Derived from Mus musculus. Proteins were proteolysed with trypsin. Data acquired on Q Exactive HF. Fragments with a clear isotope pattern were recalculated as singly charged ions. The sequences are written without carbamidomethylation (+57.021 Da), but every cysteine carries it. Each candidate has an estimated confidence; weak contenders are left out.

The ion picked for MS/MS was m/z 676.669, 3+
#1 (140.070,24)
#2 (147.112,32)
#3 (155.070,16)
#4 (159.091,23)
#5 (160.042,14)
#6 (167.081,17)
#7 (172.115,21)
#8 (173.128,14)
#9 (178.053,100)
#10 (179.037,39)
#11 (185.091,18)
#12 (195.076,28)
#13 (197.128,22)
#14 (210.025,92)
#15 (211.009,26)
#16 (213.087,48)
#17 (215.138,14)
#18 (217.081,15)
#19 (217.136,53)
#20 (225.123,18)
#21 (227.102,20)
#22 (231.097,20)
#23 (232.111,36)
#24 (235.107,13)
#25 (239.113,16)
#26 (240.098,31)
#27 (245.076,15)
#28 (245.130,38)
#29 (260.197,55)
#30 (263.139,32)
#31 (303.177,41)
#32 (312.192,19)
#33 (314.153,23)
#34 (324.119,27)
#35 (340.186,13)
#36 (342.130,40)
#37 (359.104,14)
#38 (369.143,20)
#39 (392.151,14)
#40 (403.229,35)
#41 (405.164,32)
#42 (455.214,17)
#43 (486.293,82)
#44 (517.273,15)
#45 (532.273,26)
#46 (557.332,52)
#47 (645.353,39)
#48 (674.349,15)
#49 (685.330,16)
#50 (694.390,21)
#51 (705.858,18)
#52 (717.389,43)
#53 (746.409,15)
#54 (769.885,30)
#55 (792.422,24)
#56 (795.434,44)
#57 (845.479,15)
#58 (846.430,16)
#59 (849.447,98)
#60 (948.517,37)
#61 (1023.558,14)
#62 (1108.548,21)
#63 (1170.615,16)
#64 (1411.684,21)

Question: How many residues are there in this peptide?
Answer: It has 17 residues.

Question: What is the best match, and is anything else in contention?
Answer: ETELQQEFDITHAPELK, confident

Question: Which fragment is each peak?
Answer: 486.29 is y4, 260.20 is y2, 557.33 is y5, 213.09 is b2-18, 795.43 is y7, 342.13 is b3-18, 147.11 is y1, 769.89 is y13-17(2+), 694.39 is y6, 231.10 is b2, 705.86 is y12-17(2+), 455.21 is b4-18, 1170.62 is y10, 1023.56 is y9, 340.19 is internal PEL

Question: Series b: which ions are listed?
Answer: b2.

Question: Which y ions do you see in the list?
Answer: y1, y2, y4, y5, y6, y7, y9 and y10.

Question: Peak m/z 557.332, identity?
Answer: m/z 557.332, ion y5, the last 5 residues (APELK), charge 1+.